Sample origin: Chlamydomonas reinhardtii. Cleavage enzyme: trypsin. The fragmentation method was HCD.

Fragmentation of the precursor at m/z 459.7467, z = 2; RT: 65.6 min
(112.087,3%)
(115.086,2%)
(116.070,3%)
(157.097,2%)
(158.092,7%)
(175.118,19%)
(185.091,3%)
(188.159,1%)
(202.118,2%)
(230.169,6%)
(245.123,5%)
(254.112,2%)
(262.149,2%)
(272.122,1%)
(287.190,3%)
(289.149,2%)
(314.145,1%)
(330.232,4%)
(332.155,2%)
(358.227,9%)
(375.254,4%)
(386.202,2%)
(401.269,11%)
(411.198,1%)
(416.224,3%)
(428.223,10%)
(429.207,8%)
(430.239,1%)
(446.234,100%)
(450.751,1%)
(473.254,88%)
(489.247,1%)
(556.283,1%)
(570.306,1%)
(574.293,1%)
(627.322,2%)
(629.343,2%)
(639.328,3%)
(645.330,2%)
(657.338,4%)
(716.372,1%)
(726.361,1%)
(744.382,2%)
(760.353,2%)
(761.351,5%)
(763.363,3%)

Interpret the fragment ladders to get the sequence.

Given a precursor m/z of 459.7467 and a charge of 2+, the neutral mass equals 917.479 Da.

Starting from water plus a proton (19.018), the y series reads from the C-terminus:
y1 175.118: +156.100 = R
y2 262.149: +87.031 = S
y4 446.234: +184.085 = possibly P + S (order not shown)
Whole peptide (MH+) minus the last y ion: 472.25 = possibly D + Q, or E + N, or G + W, after taking off the terminal +229.16 (order not shown)

b series | from N-terminus | start H+ (1.007):
b1 287.190: +286.183 = G with the terminal +229.16
b2 358.227: +71.037 = A
b3 473.254: +115.027 = D
b4 570.306: +97.052 = P
b5 657.338: +87.032 = S
Beyond the last b ion, up to the whole peptide (MH+, less water): 243.14 = possibly R + S (order not shown)

The match is the peptide (tmt)-GADPSSR. Its calculated mass is 917.477 Da.

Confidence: secure
Assignments: imm. R-NH3 = 112.087, int PS-CO = 157.097, y1-NH3+ = 158.092, y1+ = 175.118, int PS = 185.091, cleaved tag = 230.169, y2-NH3+ = 245.123, int PSS-H2O = 254.112, y2+ = 262.149, int PSS = 272.122, b1+ = 287.190, a2+ = 330.232, y3-NH3+ = 332.155, b2+ = 358.227, y4-H2O+ = 428.223, y4-NH3+ = 429.207, y4+ = 446.234, b3+ = 473.254, b4+ = 570.306, a5+ = 629.343, b5-H2O+ = 639.328, b5+ = 657.338, b6-H2O+ = 726.361